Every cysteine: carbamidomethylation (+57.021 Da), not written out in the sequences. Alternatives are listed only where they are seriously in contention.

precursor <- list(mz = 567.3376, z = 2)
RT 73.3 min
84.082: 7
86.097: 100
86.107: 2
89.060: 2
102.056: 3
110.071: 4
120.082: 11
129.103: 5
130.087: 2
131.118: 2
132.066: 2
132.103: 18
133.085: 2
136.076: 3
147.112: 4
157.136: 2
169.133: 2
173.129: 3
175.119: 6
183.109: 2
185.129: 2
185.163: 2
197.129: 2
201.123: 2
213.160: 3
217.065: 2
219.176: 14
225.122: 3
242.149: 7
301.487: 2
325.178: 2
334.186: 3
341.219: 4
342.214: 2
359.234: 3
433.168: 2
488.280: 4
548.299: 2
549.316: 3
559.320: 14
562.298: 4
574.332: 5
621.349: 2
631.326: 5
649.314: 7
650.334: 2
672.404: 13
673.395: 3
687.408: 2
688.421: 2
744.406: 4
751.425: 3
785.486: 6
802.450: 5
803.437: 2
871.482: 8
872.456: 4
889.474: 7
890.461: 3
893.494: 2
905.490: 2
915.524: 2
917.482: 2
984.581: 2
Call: [+27.9949]-LVPVHLDSIL - 90%
Modified residues: formylation on the N-terminus; Molecular formula: C53H88N12O15; Theoretical neutral mass: 1132.6492 Da; Precursor mass error: +10.1 ppm; Cleavages seen: 6 of 9; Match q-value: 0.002; Protein's organism: Homo sapiens; Observed mass: 1132.661 Da; Order not shown by the fragments: L1-V2, P3-H5
Interpreted peaks: 86.097 is immonium L/I, 110.071 is immonium H, 132.103 is y1, 169.133 is int. VP-CO, 173.129 is int. SI-CO, 197.129 is int. VP, 201.123 is int. SI, 213.160 is a2, 334.186 is int. PVH, 562.298 is int. PVHLD, 574.332 is b5, 687.408 is b6, 802.450 is b7, 871.482 is b8-H2O, 889.474 is b8, 893.494 is y8

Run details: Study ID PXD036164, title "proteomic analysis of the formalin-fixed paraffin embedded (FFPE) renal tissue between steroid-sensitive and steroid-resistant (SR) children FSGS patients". Species sampled: Homo sapiens. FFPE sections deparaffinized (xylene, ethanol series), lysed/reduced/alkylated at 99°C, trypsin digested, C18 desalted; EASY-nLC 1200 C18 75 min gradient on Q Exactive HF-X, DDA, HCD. Sample conditions: material: kidney biopsy, formalin-fixed paraffin-embedded; clinical group: focal segmental glomerulosclerosis (children). Protein digestion was performed with trypsin. Fragmentation was done with HCD.